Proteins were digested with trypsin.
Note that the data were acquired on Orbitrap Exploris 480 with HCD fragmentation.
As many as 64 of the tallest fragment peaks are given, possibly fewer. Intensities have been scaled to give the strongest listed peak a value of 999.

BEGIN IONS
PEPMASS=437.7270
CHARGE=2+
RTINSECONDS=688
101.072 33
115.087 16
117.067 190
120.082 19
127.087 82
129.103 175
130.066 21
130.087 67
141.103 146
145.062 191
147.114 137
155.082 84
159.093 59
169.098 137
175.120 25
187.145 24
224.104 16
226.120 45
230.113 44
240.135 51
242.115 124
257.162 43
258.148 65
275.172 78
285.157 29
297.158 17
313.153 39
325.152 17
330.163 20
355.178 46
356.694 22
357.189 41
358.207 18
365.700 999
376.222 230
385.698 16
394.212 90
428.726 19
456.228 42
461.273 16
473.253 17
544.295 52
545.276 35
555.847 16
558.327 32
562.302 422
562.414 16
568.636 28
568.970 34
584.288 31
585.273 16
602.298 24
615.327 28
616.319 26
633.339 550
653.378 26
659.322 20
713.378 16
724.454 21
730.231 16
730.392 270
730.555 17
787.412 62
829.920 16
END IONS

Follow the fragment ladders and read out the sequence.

A neutral mass of 873.439 Da follows from the precursor at m/z 437.7270 with charge 2+.

y series, C-terminal residue first, counted from water plus a proton (19.018):
y1 147.114: +128.096 = K
y2 275.172: +128.058 = Q
y3 376.222: +101.050 = T
y4 562.302: +186.080 = W
y5 633.339: +71.037 = A
y6 730.392: +97.053 = P
y7 787.412: +57.020 = G
Difference between MH+ and the last y ion: 87.03 = S

b series, reading in from the N-terminus, initial value a proton (1.007):
b2 145.062: +144.055 = a gap (could be G + S, in either order)
b3 242.115: +97.053 = P
b4 313.153: +71.038 = A

Matched to SGPAWTQK, 873.434 Da calc.

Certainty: confident
Annotation:
365.700 → y6++
633.339 → y5
562.302 → y4
730.392 → y6
376.222 → y3
145.062 → b2
117.067 → a2
129.103 → y1-H2O
141.103 → int. PA-CO
169.098 → int. PA
147.114 → y1
242.115 → b3
394.212 → y7++
155.082 → int. GP
127.087 → int. GP-CO
275.172 → y2
130.087 → y1-NH3
258.148 → y2-NH3
787.412 → y7
159.093 → imm. W
544.295 → y4-H2O
355.178 → int. PAW
226.120 → int. GPA
230.113 → int. TQ
257.162 → y2-H2O
456.228 → int. PAWT
357.189 → y6-NH3++
313.153 → b4
545.276 → y4-NH3
101.072 → imm. Q
584.288 → int. PAWTQ
285.157 → a4
615.327 → y5-H2O
616.319 → y5-NH3
356.694 → y6-H2O++
428.726 → precursor-H2O++
358.207 → y3-H2O
385.698 → y7-NH3++
224.104 → b3-H2O